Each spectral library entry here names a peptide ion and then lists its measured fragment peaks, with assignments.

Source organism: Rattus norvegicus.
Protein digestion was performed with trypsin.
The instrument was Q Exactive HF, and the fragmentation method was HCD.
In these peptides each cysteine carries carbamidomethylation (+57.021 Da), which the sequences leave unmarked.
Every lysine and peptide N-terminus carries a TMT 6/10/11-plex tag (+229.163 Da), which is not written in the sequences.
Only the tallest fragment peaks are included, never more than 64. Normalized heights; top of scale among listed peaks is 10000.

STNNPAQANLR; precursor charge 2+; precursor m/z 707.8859
(107.967,1090)|(133.043,1175)|(158.092,884) (y1-NH3)|(175.119,4967) (y1)|
(217.343,3322)|(217.369,1329)|(230.170,8953) (tag ion)|(248.181,997)|
(262.087,839)|(271.177,1071) (y2-NH3)|(288.201,793) (y2)|(305.655,980)|
(314.658,1201)|(317.203,2476) (b1)|(357.203,920)|(371.198,1135)|
(376.276,2947)|(385.220,1015) (y7²⁺)|(407.717,1367)|(412.709,804)|
(418.251,925) (b2)|(444.719,2608)|(472.329,806)|(473.333,10000)|
(475.171,2392)|(501.739,1867)|(507.264,809)|(527.259,1502)|
(532.292,1421) (b3)|(567.756,1105)|(577.769,811)|(584.288,910)|
(601.335,919) (y5)|(602.375,836)|(618.346,949)|(628.310,1765)|
(633.364,3157)|(646.338,6545) (b4)|(650.093,1353)|(675.355,1913)|
(676.855,1544)|(685.870,1947)|(690.360,918)|(698.884,3044) (precursor-H2O²⁺)|
(699.374,8104) (precursor-NH3²⁺)|(699.867,3369)|(734.409,4425)|(741.398,2515)|
(752.409,803) (y7-NH3)|(769.431,4777) (y7)|(814.428,2011) (b6)|(845.434,1702)|
(862.459,1485)|(883.470,1873) (y8)|(942.483,1870) (b7)|(963.509,1661)|
(997.516,2020) (y9)|(1098.559,1539) (y10)|(1127.552,1231) (b9)|(1185.595,2185)|
(1240.632,1302) (b10)|(1256.627,1736)|(1257.635,4546)|(1258.636,5750)
Assignment confidence: 99%

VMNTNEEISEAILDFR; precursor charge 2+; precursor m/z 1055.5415
(107.967,404)|(117.278,568)|(117.288,410)|(117.334,668)|
(138.054,389)|(175.119,1143) (y1)|(204.087,469)|(216.826,1463)|
(216.852,851)|(227.103,360)|(230.171,2303) (tag ion)|(301.206,878)|
(301.243,983) (a1)|(322.188,8618) (y2)|(329.239,2146) (b1)|(376.273,623)|
(414.293,1233)|(437.211,362) (y3)|(460.281,942) (b2)|(473.329,424)|
(515.340,3138)|(550.323,707)|(570.385,399)|(571.382,440)|
(574.316,768) (b3)|(586.407,589)|(587.419,1026)|(596.396,1733)|
(597.402,2104)|(614.409,7331)|(615.411,10000)|(628.290,552)|
(706.399,428)|(734.412,649) (y6)|(840.495,372)|(841.506,1678)|
(918.443,656) (b6)|(926.582,525)|(942.515,575)|(950.492,460) (y8)|
(953.573,627)|(954.592,4642)|(1011.621,2765)|(1012.611,533)|
(1027.642,1013)|(1037.638,1071)|(1046.518,787) (precursor-H2O²⁺)|(1047.032,1618) (precursor-NH3²⁺)|
(1047.513,2267) (b7)|(1048.493,551)|(1063.579,396) (y9)|(1099.664,919)|
(1160.572,804) (b8)|(1192.599,361) (y10)|(1247.584,424) (b9)|(1376.641,402) (b10)|
(1560.779,367) (b12)|(1650.781,503) (y14)|(1781.815,744) (y15)|(1788.922,1300) (b14)|
(1790.873,382)|(1952.912,561)|(1954.883,364)|(1955.931,657)
Assignment confidence: 99%

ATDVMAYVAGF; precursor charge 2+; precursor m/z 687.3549
(102.056,363)|(104.053,1833) (imm. M)|(120.081,2040) (imm. F)|(136.076,10000) (imm. Y)|
(143.118,446) (internal-VA-CO)|(146.064,294)|(166.087,1996) (y1)|(169.134,293)|
(171.113,554) (internal-VA)|(174.058,508)|(175.119,766)|(183.150,695)|
(201.124,326)|(211.143,614)|(216.667,1002)|(223.108,1599) (y2)|
(228.135,426) (internal-VAG)|(230.170,1836) (tag ion)|(235.145,447) (internal-YV-CO)|(245.078,576)|
(263.140,395) (internal-YV)|(289.085,358)|(294.144,634) (y3)|(301.691,320)|
(315.260,298)|(343.254,577)|(362.098,2202)|(374.200,1382)|
(376.277,2954)|(409.718,1700)|(473.329,1122)|(475.183,1277)|
(475.346,352)|(477.324,975)|(517.285,1037) (b3)|(523.343,748)|
(586.416,491)|(590.408,453)|(602.372,781)|(616.352,2700) (b4)|
(628.405,405)|(655.363,291)|(683.378,950)|(705.437,785)|
(715.459,338)|(731.416,462)|(747.393,3259) (b5)|(768.446,476)|
(770.409,2106)|(790.431,400) (a6)|(817.428,320)|(818.429,9312) (b6)|
(844.498,357)|(876.451,531)|(883.487,618)|(931.507,385)|
(953.494,644) (a7)|(957.590,283)|(981.494,4260) (b7)|(1030.611,461)|
(1080.561,418) (b8)|(1215.717,490)|(1217.729,299)|(1218.709,286)
Assignment confidence: 99%

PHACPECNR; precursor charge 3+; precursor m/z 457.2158
(101.071,979)|(110.072,7190) (imm. H)|(112.087,1313) (imm. R-NH3)|(113.072,621)|
(115.087,1028)|(116.071,662)|(133.043,3469) (imm. C(cam))|(158.093,1262) (y1-NH3)|
(175.119,10000) (y1)|(199.109,566)|(215.047,517)|(218.186,1261)|
(218.214,1897)|(218.647,3952)|(230.170,2429) (tag ion)|(232.645,5055) (b2²⁺)|
(248.181,1720)|(254.164,489)|(268.164,1412) (b3²⁺)|(272.171,864)|
(276.678,710)|(277.653,690)|(302.673,588)|(304.297,588)|
(313.173,867)|(331.220,542)|(334.182,2438)|(338.148,1356) (y5²⁺)|
(348.180,907) (b4²⁺)|(369.711,587)|(393.225,757)|(416.236,541)|
(425.223,586)|(425.735,1753)|(426.754,806)|(436.288,1520) (a2)|
(447.764,497)|(448.253,1611)|(449.193,1556) (y3)|(459.279,763)|
(464.284,4491) (b2)|(467.225,870)|(476.304,730)|(488.265,636)|
(507.328,570) (a3)|(535.321,2786) (b3)|(553.297,728)|(554.298,861)|
(578.239,1104) (y4)|(587.338,1859)|(601.360,733)|(624.330,540)|
(625.337,1577)|(646.285,2017)|(658.260,634) (y5-NH3)|(675.289,8188) (y5)|
(695.353,718) (b4)|(710.424,638)|(738.418,2306)|(739.399,697)|
(754.398,2248)|(755.410,3288)|(758.413,1251)|(835.314,914) (y6)
Assignment confidence: 99%

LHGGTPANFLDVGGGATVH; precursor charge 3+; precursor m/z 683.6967
(110.072,1763) (imm. H)|(120.081,2952) (imm. F)|(136.076,829)|(156.077,3317) (y1)|
(175.120,594)|(216.807,2345)|(230.171,4210) (tag ion)|(248.181,1537)|
(255.145,1554) (y2)|(283.141,1717) (internal-PAN)|(322.190,656)|(326.193,622)|
(329.239,1380)|(339.202,1538) (b5-H2O²⁺)|(343.254,1218) (b1)|(348.208,806) (b5²⁺)|
(355.072,771)|(356.194,614) (y3)|(359.029,1408)|(376.276,2809)|
(425.214,1006)|(429.090,858)|(431.275,1517)|(432.251,1632) (b7²⁺)|
(442.324,1476)|(447.316,1090)|(472.300,833)|(473.331,1547)|
(475.274,902)|(480.318,821) (b2)|(488.785,626)|(489.274,4947) (b8²⁺)|
(514.317,1156)|(541.272,817) (y6)|(548.814,912)|(555.406,2460)|
(558.343,876)|(562.806,3302) (b9²⁺)|(576.359,876)|(584.812,1577)|
(585.398,1288)|(594.359,651) (b4)|(598.295,2867) (y7)|(612.394,869)|
(613.389,5760)|(651.383,961)|(656.443,3331)|(667.414,1155) (a5)|
(668.366,646)|(671.434,800)|(676.869,1096) (b11²⁺)|(677.387,1638) (b5-H2O)|
(685.400,10000)|(687.390,785)|(695.408,4348) (b5)|(697.362,1326) (y8)|
(705.404,1090)|(812.388,2375) (y9)|(831.458,1059)|(859.464,906)|
(860.122,993)|(863.498,877) (b7)|(925.476,1004) (y10)|(977.541,1200) (b8)
Assignment confidence: 99%